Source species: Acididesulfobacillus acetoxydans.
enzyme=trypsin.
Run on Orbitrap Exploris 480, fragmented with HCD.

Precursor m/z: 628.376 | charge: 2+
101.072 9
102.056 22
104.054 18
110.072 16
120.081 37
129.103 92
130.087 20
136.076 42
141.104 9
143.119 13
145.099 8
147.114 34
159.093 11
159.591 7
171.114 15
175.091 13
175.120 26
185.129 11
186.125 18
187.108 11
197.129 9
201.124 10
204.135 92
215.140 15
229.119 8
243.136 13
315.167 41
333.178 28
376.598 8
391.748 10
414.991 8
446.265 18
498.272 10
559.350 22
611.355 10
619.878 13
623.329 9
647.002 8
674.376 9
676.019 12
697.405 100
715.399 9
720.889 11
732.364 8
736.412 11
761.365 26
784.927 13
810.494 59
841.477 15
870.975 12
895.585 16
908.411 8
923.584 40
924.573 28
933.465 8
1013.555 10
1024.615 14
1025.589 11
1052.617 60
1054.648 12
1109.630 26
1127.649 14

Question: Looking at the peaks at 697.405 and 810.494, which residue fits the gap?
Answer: The gap comes to 113.089. The residue that fits is leucine or isoleucine (L/I), residue mass 113.084.

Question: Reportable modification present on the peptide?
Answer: No, nothing to report.

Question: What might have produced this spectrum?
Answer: LRNVVDILEGK
Reliability: 0.99

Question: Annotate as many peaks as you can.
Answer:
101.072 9 unassigned
102.056 22 E immonium
104.054 18 unassigned
110.072 16 unassigned
120.081 37 unassigned
129.103 92 y(1)-H2O+
130.087 20 y(1)-NH3+
136.076 42 unassigned
141.104 9 unassigned
143.119 13 unassigned
145.099 8 unassigned
147.114 34 y(1)+
159.093 11 unassigned
159.591 7 unassigned
171.114 15 unassigned
175.091 13 unassigned
175.120 26 unassigned
185.129 11 unassigned
186.125 18 y(2)-H2O+
187.108 11 y(2)-NH3+
197.129 9 unassigned
201.124 10 int. DI-CO
204.135 92 y(2)+
215.140 15 int. LE-CO
229.119 8 int. DI
243.136 13 int. LE
315.167 41 y(3)-H2O+
333.178 28 y(3)+
376.598 8 unassigned
391.748 10 unassigned
414.991 8 unassigned
446.265 18 y(4)+
498.272 10 unassigned
559.350 22 y(5)+
611.355 10 unassigned
619.878 13 unassigned
623.329 9 unassigned
647.002 8 unassigned
674.376 9 y(6)+
676.019 12 unassigned
697.405 100 b(6)+
715.399 9 unassigned
720.889 11 unassigned
732.364 8 unassigned
736.412 11 unassigned
761.365 26 unassigned
784.927 13 unassigned
810.494 59 b(7)+
841.477 15 unassigned
870.975 12 unassigned
895.585 16 a(8)+
908.411 8 unassigned
923.584 40 b(8)+
924.573 28 unassigned
933.465 8 unassigned
1013.555 10 unassigned
1024.615 14 unassigned
1025.589 11 unassigned
1052.617 60 b(9)+
1054.648 12 unassigned
1109.630 26 b(10)+
1127.649 14 unassigned

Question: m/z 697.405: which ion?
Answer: m/z 697.405 is due to b(6)+, that is, the first 6 residues (LRNVVD), charge 1+.

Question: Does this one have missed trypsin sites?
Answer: 1 left uncut: after R2.

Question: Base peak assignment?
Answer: The annotation at m/z 697.405 is b(6)+, which stands for the first 6 residues (LRNVVD), charge 1+.

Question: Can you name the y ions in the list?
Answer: y1, y2, y3, y4, y5 and y6.